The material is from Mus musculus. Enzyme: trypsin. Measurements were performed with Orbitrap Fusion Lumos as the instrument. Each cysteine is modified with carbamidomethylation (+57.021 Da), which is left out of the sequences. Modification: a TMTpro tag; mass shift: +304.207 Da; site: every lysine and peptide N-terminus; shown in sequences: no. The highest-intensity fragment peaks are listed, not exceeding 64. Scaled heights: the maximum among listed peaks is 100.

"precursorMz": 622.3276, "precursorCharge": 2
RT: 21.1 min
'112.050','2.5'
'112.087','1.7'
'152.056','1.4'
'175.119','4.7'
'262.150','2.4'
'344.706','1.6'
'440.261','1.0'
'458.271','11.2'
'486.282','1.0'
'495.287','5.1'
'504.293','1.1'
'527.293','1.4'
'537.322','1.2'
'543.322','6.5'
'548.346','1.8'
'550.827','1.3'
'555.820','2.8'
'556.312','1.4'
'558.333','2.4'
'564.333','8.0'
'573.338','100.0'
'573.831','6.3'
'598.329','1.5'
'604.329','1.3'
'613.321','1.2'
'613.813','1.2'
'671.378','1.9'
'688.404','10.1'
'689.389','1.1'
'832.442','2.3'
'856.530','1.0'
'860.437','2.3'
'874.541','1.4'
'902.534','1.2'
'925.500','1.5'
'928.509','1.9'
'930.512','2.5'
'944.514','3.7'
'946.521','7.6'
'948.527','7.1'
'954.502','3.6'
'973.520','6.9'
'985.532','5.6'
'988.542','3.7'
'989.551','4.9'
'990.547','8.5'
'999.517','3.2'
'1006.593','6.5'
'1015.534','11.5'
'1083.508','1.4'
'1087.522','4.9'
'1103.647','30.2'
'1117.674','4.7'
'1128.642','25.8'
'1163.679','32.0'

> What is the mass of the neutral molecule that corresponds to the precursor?
1242.641 Da, where the mass equals 2 times (m/z − 1.00728).

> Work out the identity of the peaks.
y1 +R 175.119, y2 +S 262.150, y4 +PV 458.271, b2 +SR 548.346, y4-H2O 440.261, y5-H3PO4 527.293, y6-H3PO4 598.329, b4-H3PO4 688.404, b4-H3PO4²⁺ 344.706, b7-H3PO4²⁺ 486.282, prec-H3PO4²⁺ 573.338, prec-H2O²⁺ 613.321, prec-NH3²⁺ 613.813, imm R-NH3 112.087

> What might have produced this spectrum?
{"SRAS[Phospho]PVSR": "high, 98%"}

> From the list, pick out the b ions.
b2.

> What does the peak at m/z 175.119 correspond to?
m/z 175.119 corresponds to y1, i.e. the last residue (R), charge 1+.